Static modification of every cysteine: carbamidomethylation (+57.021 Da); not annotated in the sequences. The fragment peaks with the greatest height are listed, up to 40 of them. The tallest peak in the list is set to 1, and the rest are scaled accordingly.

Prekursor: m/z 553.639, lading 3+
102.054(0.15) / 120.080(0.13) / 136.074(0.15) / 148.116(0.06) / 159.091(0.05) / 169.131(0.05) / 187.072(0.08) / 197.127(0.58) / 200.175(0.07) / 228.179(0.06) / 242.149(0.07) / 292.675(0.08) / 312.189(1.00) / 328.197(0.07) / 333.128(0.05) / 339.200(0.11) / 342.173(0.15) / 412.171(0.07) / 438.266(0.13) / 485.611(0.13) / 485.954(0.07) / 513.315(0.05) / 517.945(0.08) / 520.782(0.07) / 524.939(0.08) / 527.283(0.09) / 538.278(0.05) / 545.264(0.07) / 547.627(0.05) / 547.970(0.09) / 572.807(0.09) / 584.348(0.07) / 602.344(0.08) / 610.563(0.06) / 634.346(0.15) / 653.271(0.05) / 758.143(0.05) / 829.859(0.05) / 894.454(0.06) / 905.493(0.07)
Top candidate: LLHSPPDMLAPLAQR (prob. 60%)
Measured neutral mass: 1657.895 Da
Ions assigned:
584.348 → y5
292.675 → y5++
328.197 → y6++ +A
538.278 → b10++
634.346 → b12-H2O++
547.627 → prec-H2O+++
547.970 → prec-NH3+++

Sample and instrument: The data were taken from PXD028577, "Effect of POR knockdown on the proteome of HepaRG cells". Organism of origin: Homo sapiens. Experimental condition: strain: HepaRG; material: differentiated HepaRG cells. The proteins had been digested by trypsin. Spectra from 6550 iFunnel Q-TOF LC/MS.